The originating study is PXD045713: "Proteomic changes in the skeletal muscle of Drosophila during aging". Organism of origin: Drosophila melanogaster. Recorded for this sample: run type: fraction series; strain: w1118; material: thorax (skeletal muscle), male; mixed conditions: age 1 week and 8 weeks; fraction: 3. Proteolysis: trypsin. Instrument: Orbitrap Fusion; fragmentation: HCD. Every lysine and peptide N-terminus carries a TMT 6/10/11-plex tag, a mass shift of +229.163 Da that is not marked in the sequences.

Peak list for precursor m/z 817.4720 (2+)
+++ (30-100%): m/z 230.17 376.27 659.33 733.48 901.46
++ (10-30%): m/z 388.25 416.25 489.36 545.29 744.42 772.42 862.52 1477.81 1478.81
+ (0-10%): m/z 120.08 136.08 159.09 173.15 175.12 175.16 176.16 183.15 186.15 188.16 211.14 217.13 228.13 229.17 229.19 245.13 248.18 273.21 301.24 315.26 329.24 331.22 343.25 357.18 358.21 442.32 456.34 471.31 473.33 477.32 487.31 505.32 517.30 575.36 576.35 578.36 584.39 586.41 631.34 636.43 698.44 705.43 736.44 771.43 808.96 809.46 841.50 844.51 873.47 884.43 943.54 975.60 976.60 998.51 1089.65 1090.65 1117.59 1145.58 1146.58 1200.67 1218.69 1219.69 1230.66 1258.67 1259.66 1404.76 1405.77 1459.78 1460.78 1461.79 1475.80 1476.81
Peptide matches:
  WENLEPFLK [0.99]
Mods: only the fixed ones
Molecular formula: C73[13C]8H122N14[15N]2O19
Theoretical neutral mass: 1632.9281 Da
Precursor mass error: +0.8 ppm
Intensity explained: 79%
Backbone bonds with an ion: 8 of 8
From protein: RNA helicase (mahe, Q9W3M7)
Position in protein: 191-199
Measured neutral mass: 1632.929 Da
Fragment assignments: 120.08 -> F immonium, 159.09 -> W immonium, 217.13 -> int(PF-CO), 228.13 -> int(NL), 230.17 -> tag ion, 245.13 -> int(PF), 357.18 -> int(ENL), 358.21 -> int(PFL), 376.27 -> y1+, 388.25 -> a1+, 416.25 -> b1+, 489.36 -> y2+, 517.30 -> a2+, 545.29 -> b2+, 631.34 -> a3+, 636.43 -> y3+, 659.33 -> b3+, 733.48 -> y4+, 744.42 -> a4+, 772.42 -> b4+, 808.96 -> parent-NH3++, 809.46 -> parent-NH3++ isotope, 844.51 -> y5-H2O+, 862.52 -> y5+, 873.47 -> a5+, 884.43 -> b5-NH3+, 901.46 -> b5+, 975.60 -> y6+, 976.60 -> y6+ isotope, 998.51 -> b6+, 1089.65 -> y7+, 1090.65 -> y7+ isotope, 1117.59 -> a7+, 1145.58 -> b7+, 1146.58 -> b7+ isotope, 1200.67 -> y8-H2O+, 1218.69 -> y8+, 1219.69 -> y8+ isotope, 1230.66 -> a8+, 1258.67 -> b8+, 1259.66 -> b8+ isotope